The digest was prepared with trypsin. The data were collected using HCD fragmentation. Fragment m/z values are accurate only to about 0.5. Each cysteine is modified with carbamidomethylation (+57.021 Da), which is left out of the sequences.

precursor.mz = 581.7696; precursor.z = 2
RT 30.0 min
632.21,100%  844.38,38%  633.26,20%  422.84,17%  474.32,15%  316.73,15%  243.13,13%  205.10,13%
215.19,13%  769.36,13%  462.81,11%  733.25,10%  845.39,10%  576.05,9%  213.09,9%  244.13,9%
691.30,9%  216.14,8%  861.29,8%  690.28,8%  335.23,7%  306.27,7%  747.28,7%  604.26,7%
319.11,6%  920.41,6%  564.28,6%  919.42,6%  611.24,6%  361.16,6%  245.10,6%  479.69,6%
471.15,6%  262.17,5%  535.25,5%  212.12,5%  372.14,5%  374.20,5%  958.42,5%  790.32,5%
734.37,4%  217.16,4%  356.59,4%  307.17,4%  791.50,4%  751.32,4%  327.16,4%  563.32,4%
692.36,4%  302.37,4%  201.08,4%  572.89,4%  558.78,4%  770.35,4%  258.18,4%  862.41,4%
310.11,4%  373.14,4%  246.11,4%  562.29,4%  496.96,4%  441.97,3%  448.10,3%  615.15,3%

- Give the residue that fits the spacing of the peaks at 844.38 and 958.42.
  The gap is 114.04, which matches asparagine (N), residue mass 114.04.

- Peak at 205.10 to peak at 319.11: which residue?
  The interval measures 114.01 and matches asparagine (N), residue mass 114.04.

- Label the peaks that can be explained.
  205.10  b2
316.73  y5^2
319.11  b3
335.23  y2
422.84  y7^2
479.69  y8^2
535.25  y4
611.24  b6-NH3
632.21  y5
633.26  y5 iso1
747.28  y6
844.38  y7
845.39  y7 iso1
958.42  y8

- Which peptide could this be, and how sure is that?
  GFNPDPSICR (confidence 0.99)